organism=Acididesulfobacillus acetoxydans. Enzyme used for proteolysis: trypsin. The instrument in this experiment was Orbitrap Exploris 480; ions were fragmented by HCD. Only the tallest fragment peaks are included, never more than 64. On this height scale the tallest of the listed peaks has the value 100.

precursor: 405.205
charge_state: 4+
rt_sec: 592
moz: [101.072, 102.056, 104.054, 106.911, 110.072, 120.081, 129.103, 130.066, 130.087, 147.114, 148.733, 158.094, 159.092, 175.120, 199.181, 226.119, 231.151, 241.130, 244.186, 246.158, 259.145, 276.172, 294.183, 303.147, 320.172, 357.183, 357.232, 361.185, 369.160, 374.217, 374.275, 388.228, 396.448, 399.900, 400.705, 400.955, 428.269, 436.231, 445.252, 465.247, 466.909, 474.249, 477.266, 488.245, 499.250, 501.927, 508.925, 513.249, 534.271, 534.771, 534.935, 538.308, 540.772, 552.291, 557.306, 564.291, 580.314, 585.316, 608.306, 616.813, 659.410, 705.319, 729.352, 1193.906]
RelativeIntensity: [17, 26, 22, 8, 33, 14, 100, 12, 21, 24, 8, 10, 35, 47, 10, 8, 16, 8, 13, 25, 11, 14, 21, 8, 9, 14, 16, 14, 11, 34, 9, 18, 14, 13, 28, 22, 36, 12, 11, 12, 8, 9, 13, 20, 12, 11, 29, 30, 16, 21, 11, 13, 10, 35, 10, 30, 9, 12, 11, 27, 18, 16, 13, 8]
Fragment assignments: 175.120 [y1], 246.158 [y2], 374.217 [y3], 445.252 [y4], 488.245 [y8++], 552.291 [y9++], 616.813 [y10++], 158.094 [y1-NH3], 357.183 [y3-NH3], 608.306 [y10-NH3++], 369.160 [b3-NH3], 513.249 [b8-NH3++], 101.072 [a1], 400.705 [parent-H2O++++], 102.056 [imm E], 104.054 [imm M], 159.092 [imm W], 400.955 [parent-H2O++++ iso1]
First choice: QAWEKDRQMAQAR
Certainty: 0.99
Lower-ranked matches: none
PTMs: none
Formula: C67H108N24O21S
Theoretical neutral mass: 1616.7842 Da
Cleavages seen: 7 of 12
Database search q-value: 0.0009
Organism: Acididesulfobacillus acetoxydans
Residues the ladder does not order: Q1-W3, D6-M9